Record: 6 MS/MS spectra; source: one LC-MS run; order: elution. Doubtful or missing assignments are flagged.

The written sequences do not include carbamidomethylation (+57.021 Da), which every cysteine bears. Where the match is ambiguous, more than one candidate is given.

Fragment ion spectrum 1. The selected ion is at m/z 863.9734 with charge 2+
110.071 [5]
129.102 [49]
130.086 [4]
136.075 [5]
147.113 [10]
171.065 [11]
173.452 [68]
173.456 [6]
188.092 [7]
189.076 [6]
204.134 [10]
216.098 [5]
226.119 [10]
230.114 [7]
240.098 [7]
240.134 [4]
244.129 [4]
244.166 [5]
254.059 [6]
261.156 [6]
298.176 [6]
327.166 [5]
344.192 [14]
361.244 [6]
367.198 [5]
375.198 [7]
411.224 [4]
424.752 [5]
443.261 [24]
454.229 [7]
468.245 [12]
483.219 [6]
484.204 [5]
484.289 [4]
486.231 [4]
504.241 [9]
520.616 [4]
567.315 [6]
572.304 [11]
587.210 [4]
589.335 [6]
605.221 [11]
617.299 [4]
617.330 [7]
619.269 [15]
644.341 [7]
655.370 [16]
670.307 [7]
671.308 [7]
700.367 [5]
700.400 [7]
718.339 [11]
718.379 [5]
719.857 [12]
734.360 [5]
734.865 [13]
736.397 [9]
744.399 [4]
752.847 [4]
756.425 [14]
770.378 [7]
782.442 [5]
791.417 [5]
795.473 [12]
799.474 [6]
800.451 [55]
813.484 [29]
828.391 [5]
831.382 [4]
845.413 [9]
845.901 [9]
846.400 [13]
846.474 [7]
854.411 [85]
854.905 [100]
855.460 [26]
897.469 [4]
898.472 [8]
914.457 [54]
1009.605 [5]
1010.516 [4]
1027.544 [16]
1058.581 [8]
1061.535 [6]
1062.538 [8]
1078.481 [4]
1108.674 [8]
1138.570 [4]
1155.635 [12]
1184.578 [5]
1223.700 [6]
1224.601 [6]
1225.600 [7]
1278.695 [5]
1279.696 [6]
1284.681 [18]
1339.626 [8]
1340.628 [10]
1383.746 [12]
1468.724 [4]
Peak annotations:
y1 +K	147.113
y2 +N	261.156
y3 +N	375.198
y4 +E	504.241
y5 +D	619.269
y6 +V	718.339
y8 +PV	914.457
y9 +L	1027.544
y10 +K	1155.635
y11 +E	1284.681
y12 +V	1383.746
y13 2+ +K	756.425
b2 +TN	216.098
b3 +K	344.192
b4 +V	443.261
b5 +E	572.304
b6 +K	700.400
b7 +L	813.484
b9 +PV	1009.605
b10 +V	1108.674
b11 +D	1223.700
y1-H2O	129.102
y1-NH3	130.086
y2-NH3	244.129
y4-H2O	486.231
y9-NH3	1010.516
b3-NH3	327.166
b7-H2O	795.473
parent-NH3 2+	855.460
PVVD internal	411.224
Proposed peptides:
1. TNKVEKLPVVDENNK, probability 99%
Elemental formula: C74H127N21O26; Backbone bonds with an ion: 12 of 14; Protein match: Inosine-5'-monophosphate dehydrogenase (guaB, A0AA86DYY9)
Probably co-isolated: QEKDYYKVESSYGK (2+), giving y2 204.134, y3 367.198, y4 454.229, y6 670.307, y8 897.469

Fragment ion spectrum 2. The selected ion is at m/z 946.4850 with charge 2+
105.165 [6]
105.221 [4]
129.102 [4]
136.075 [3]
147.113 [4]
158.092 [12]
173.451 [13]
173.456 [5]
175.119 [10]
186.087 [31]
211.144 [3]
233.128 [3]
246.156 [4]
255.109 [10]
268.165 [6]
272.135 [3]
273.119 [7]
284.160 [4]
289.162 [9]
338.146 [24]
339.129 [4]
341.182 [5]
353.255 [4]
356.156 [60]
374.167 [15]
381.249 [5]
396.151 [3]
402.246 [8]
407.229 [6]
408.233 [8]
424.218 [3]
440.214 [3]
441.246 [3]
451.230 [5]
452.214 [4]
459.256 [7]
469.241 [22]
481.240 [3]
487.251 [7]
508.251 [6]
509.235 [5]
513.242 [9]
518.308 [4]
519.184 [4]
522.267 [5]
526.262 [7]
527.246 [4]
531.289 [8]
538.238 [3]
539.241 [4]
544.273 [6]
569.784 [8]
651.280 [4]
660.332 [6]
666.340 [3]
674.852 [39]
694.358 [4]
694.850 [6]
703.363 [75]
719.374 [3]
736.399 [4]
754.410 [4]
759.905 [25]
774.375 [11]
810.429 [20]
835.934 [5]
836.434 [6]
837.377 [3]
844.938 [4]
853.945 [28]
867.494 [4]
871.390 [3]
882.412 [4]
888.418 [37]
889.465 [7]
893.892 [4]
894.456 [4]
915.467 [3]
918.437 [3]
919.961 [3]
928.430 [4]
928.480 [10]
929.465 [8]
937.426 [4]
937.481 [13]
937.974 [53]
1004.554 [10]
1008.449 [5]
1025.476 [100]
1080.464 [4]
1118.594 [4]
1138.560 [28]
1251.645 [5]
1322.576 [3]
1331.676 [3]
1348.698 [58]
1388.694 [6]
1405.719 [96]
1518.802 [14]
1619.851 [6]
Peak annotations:
y1 +R	175.119
y2 +N	289.162
y3 +I	402.246
y4 +E	531.289
y5 +E	660.332
y6 +N	774.375
y7 +N	888.418
y8 +H	1025.476
y8 2+	513.242
y9 +I	1138.560
y9 2+	569.784
y10 +L	1251.645
y11 +P	1348.698
y11 2+	674.852
y12 +G	1405.719
y12 2+	703.363
y13 +I	1518.802
y13 2+	759.905
y14 +T	1619.851
y14 2+	810.429
y15 2+ +S	853.945
y16 2+ +A	889.465
b2 +NA	186.087
b3 +S	273.119
b4 +T	374.167
b5 +I	487.251
b6 +G	544.273
b8 +PL	754.410
b9 +I	867.494
b10 +H	1004.554
b11 +N	1118.594
y2-NH3	272.135
y7-NH3	871.390
y8-NH3	1008.449
y11-NH3	1331.676
y11-NH3 2+	666.340
y12-NH3	1388.694
y12-H2O 2+	694.358
y12-NH3 2+	694.850
y15-H2O 2+	844.938
b3-H2O	255.109
b4-H2O	356.156
b5-H2O	469.241
b6-H2O	526.262
b6-NH3	527.246
b8-H2O	736.399
a2	158.092
a5	459.256
parent-H2O 2+	937.481
parent-NH3 2+	937.974
PL internal	211.144
IGP internal	268.165
IGPL internal	381.249
Proposed peptides:
1. NASTIGPLIHNNEEINR, probability 99%
Elemental formula: C79H130N26O28; Backbone bonds with an ion: 16 of 16

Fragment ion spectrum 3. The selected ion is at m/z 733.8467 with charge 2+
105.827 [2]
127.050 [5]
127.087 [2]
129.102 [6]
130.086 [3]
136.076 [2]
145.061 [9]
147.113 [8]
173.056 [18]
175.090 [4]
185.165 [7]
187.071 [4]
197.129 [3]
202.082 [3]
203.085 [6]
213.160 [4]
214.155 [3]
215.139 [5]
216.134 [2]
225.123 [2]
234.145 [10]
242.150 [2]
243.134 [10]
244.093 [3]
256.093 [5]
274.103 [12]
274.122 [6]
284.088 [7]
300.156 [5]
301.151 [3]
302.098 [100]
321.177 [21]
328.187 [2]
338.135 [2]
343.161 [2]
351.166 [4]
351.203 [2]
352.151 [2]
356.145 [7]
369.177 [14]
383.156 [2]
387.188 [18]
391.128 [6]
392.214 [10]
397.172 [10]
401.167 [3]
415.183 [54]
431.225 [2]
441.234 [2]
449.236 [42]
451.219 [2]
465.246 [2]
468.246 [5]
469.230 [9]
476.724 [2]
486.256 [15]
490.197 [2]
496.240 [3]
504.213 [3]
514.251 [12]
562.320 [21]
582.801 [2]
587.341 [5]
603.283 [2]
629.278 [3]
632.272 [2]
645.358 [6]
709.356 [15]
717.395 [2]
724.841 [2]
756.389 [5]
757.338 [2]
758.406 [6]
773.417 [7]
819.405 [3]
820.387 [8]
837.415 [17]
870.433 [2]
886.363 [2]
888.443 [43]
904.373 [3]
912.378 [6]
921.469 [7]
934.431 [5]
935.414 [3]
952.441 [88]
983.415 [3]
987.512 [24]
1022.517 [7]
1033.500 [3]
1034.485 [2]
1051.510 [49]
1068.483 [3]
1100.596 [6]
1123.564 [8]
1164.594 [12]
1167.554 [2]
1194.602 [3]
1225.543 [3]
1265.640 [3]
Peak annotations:
y1 +K	147.113
y7	912.378
y8 +A	983.415
y10 +LE	1225.543
b2 +QI	242.150
y1-H2O	129.102
y1-NH3	130.086
b2-NH3	225.123
a2	214.155
parent-H2O 2+	724.841
imm. Y	136.076
Proposed peptides:
1. QILEAPTCYDEK, probability 50%
Probably co-isolated: AMAATTYGNPLTEK (2+), giving b2 203.085, b3 274.122, y5 587.341, y7 758.406, y8 921.469, y9 1022.517, y10 1123.564, y11 1194.602, y12 1265.640

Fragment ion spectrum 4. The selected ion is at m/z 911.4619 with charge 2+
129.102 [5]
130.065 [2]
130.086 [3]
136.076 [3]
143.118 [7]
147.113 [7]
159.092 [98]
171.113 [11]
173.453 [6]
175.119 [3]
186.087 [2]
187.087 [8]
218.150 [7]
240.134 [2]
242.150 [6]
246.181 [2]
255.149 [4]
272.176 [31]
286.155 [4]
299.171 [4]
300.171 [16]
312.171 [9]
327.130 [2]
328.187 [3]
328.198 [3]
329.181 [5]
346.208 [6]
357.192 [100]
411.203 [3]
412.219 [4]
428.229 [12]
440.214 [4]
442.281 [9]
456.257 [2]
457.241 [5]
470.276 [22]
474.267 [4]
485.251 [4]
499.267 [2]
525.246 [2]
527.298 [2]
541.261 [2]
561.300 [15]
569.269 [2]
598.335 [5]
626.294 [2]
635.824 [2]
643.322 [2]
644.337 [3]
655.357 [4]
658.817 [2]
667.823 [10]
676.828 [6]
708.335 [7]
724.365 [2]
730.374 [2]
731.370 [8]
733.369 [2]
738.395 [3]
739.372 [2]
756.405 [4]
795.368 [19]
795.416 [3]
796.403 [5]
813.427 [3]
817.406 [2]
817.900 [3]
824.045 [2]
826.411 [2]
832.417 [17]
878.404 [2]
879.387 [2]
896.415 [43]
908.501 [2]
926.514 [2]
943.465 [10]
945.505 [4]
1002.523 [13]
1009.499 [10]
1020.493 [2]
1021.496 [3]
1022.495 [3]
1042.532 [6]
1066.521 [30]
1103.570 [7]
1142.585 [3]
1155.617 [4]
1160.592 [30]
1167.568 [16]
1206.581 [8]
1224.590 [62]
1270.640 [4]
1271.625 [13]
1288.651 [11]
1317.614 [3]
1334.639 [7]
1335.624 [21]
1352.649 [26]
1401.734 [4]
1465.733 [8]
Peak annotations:
y1 +K	147.113
y2 +A	218.150
y3 +Q	346.208
y4 +Q	474.267
y5 +S	561.300
y6 +M(ox)	708.335
y7 +S	795.368
y8 +T	896.415
y9 +I	1009.499
y10 +G	1066.521
y11 +T	1167.568
y12 +G	1224.590
y13 +Q	1352.649
y13 2+	676.828
y14 +I	1465.733
y14 2+	733.369
y15 2+ +W	826.411
b2 +AV	171.113
b3 +W	357.192
b4 +I	470.276
b5 +Q	598.335
b6 +G	655.357
b7 +T	756.405
b8 +G	813.427
b9 +I	926.514
y1-H2O	129.102
y1-NH3	130.086
y3-H2O	328.198
y3-NH3	329.181
y4-H2O	456.257
y4-NH3	457.241
y6-CH4SO	644.337
y7-CH4SO	731.370
y8-CH4SO	832.417
y8-H2O	878.404
y8-NH3	879.387
y9-CH4SO	945.505
y10-CH4SO	1002.523
y10-NH3 2+	525.246
y11-CH4SO	1103.570
y12-CH4SO	1160.592
y12-H2O	1206.581
y13-CH4SO	1288.651
y13-H2O	1334.639
y13-NH3	1335.624
y13-H2O 2+	667.823
y14-CH4SO	1401.734
y14-H2O 2+	724.365
y15-H2O 2+	817.406
y15-NH3 2+	817.900
b7-H2O	738.395
b7-NH3	739.372
b8-H2O	795.416
b8-NH3	796.403
b9-H2O	908.501
a2	143.118
a4	442.281
QG internal	186.087
IQ internal	242.150
WI-CO internal	272.176
VW internal	286.155
IQG internal	299.171
WI internal	300.171
WIQ internal	428.229
WIQG internal	485.251
VWIQ internal	527.298
imm. W	159.092
Proposed peptides:
1. AVWIQGTGITSM(ox)SQQAK, probability 99%
Elemental formula: C78H128N22O26S; Backbone bonds with an ion: 15 of 16; Protein match: Formate dehydrogenase, catalytic subunit alpha FdhA (fdhA3, A0AA86AQU3)

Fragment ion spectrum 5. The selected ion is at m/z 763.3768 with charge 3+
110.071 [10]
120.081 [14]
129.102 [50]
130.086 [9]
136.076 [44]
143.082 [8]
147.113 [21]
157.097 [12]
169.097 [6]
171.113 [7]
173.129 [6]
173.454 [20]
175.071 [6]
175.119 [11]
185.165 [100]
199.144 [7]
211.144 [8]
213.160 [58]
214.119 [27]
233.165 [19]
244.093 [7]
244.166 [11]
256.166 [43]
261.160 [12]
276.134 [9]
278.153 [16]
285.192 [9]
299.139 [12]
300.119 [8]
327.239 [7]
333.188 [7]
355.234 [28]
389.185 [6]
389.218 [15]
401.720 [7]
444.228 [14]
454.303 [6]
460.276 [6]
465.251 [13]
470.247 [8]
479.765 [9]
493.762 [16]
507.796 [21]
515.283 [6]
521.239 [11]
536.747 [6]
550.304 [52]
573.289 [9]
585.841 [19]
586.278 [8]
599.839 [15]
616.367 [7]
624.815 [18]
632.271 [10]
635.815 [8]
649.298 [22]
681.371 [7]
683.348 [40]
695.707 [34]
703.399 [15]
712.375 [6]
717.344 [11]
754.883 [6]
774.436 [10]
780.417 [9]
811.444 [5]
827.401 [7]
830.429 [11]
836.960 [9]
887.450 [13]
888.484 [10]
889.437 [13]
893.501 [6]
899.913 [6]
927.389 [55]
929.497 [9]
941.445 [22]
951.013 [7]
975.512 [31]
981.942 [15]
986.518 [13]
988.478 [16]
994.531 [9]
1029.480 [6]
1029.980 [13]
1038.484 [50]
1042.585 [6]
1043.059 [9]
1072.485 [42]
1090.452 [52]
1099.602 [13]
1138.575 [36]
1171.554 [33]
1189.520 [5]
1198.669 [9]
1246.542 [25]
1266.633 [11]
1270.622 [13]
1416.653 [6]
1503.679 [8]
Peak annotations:
y1 +K	147.113
y2 +M	278.153
y4 +NE	521.239
y5 +Q	649.298
y7 +YD	927.389
y8 +Y	1090.452
y9 +V	1189.520
y10 +G	1246.542
y12 +GI	1416.653
y13 +S	1503.679
y17 2+	981.942
y18 2+ +L	1038.484
b2 +LV	213.160
b9	929.497
b9 2+	465.251
b10 +I	1042.585
b11 +G	1099.602
b11 2+	550.304
b12 +V	1198.669
b12 2+	599.839
b13 2+ +Y	681.371
y1-H2O	129.102
y1-NH3	130.086
y3-H2O	389.185
y5-NH3	632.271
y18-H2O 2+	1029.480
y18-NH3 2+	1029.980
a2	185.165
GV internal	157.097
LG internal	171.113
DQ internal	244.093
imm. H	110.071
imm. Y	136.076
Proposed peptides:
1. LVLGQHHSGIGVYYDQNEMK, probability 99%
Elemental formula: C101H154N28O31S; Backbone bonds with an ion: 13 of 19; Protein match: Sulfate adenylyltransferase (SMUL_2405, A0AA86AN11)

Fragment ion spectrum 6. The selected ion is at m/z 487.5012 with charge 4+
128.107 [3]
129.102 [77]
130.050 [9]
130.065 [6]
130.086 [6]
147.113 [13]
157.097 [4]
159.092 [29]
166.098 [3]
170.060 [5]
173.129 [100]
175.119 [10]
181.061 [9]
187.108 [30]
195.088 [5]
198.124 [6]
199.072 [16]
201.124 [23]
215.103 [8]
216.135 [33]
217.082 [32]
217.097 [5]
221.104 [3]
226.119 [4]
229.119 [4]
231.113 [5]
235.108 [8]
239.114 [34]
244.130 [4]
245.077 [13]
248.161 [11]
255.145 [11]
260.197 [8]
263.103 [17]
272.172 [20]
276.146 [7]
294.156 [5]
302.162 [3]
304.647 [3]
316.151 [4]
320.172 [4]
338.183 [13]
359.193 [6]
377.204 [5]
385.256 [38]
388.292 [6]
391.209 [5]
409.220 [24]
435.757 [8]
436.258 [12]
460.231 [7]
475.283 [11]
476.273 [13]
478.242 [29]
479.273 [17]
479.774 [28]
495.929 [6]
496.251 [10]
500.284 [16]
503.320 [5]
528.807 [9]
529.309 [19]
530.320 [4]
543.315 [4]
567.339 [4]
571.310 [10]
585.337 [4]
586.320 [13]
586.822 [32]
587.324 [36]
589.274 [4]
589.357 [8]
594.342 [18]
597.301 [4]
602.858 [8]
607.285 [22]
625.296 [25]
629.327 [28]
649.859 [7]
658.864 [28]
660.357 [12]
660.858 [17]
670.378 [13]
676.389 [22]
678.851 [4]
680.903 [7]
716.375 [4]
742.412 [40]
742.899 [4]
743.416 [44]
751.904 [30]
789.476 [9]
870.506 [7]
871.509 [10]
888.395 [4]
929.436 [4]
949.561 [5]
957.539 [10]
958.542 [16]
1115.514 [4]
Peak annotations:
y1 +K	147.113
y2 +I	260.197
y3 +K	388.292
y4 +D	503.320
y10 2+	594.342
y11 2+ +E	658.864
y12 2+ +W	751.904
b2 +SL	201.124
b3 +D	316.151
y1-H2O	129.102
y1-NH3	130.086
y10-H2O 2+	585.337
y11-H2O 2+	649.859
y12-H2O 2+	742.899
a2	173.129
imm. W	159.092
Proposed peptides:
1. SLDEWEELRNTADKIK, probability 99%
Elemental formula: C84H135N23O30; Backbone bonds with an ion: 9 of 15
Probably co-isolated: HTVASEFDVSKLEDLPR (4+), giving y1 175.119, b2 239.114, y2 272.172, b3 338.183, y3 385.256, b4 409.220, b5 496.251, y4 500.284, b6 625.296, y5 629.327, y6 742.412, y7 870.506, y8 957.539

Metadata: Organisms in this study: Sulfurospirillum multivorans and Sulfurospirillum cavolei NBRC 109482. Cells lysed by bead mill; crude extract run briefly into SDS gel, band excised, reduced, alkylated, trypsin digested, ZipTip desalted; nano-LC C18 90 min gradient, Orbitrap Fusion DDA with HCD. Experimental condition: material: cells; extract: crude extract, short SDS gel cleanup. For digestion, trypsin was used. Instrument = Orbitrap Fusion; fragmentation = HCD.